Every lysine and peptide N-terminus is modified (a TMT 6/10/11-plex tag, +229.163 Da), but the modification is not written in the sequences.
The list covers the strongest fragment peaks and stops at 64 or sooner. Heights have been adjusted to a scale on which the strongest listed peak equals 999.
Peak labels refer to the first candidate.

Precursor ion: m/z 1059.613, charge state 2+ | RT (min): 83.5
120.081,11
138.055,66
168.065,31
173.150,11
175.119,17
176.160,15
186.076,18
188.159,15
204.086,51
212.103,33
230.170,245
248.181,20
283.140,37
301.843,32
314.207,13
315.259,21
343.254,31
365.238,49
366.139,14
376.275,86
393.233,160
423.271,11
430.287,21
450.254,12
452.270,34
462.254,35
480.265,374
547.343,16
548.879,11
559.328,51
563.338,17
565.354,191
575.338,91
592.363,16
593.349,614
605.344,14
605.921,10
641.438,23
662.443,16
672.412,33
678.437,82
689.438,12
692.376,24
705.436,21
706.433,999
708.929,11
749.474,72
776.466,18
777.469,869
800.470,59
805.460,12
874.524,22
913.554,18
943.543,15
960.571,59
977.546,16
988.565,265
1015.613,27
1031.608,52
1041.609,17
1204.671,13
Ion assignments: 376.275 y1 +K, 605.344 y3 +ND, 692.376 y4 +S, 805.460 y5 +L, 977.546 y7 +TA, 1204.671 y9 +QV, 343.254 b1 +L, 430.287 b2 +S, 559.328 b3 +E, 672.412 b4 +L, 800.470 b5 +Q, 913.554 b6 +I, 1041.609 b7 +Q, 315.259 a1, 230.170 whole tag
Shortlist:
1. LSELQIQVTALSNDK selected as M+1 | 0.98
Theoretical neutral mass: 2116.2145 Da
Share of listed intensity explained: 13%
Bond coverage: 12 of 14
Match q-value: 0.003
Measured neutral mass: 2117.211 Da (M+1 peak)
Order not fixed by the main ion series: T9-A10, N13-D14

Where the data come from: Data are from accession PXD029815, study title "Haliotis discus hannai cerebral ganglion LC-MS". Sampled organism(s): Haliotis discus hannai. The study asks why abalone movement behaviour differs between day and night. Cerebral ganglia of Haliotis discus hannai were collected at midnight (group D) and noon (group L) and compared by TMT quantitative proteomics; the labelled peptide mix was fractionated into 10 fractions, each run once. Conditions of this sample: run type: fraction series; material: cerebral ganglion; time of day: 00:00 (group D) and 12:00 (group L) mixed in TMT set. The peptides come from proteins digested with trypsin. The fragmentation method was HCD, and the measurements were made on LTQ FT.